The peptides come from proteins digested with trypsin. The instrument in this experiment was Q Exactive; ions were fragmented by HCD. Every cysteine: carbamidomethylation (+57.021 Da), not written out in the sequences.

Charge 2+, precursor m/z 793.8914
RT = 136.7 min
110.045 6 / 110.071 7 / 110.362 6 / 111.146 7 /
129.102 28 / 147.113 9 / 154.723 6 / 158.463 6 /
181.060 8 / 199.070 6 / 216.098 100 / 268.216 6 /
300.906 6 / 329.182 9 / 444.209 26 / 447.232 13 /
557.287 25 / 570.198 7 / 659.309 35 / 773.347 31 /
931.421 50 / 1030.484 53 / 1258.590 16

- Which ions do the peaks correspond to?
    199.070 b2-NH3
  216.098 b2
  329.182 b3
  444.209 b4
  447.232 y4
  557.287 b5
  659.309 y6
  773.347 y7
  931.421 y9
  1030.484 y10
  1258.590 y12

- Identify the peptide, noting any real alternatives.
  1. SQIDIVSANPDNASR (0.99)

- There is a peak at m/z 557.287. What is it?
  The annotation at m/z 557.287 is b5, which stands for the first 5 residues (SQIDI), charge 1+.

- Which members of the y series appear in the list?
  y4, y6, y7, y9, y10 and y12.

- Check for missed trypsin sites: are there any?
  No site was missed.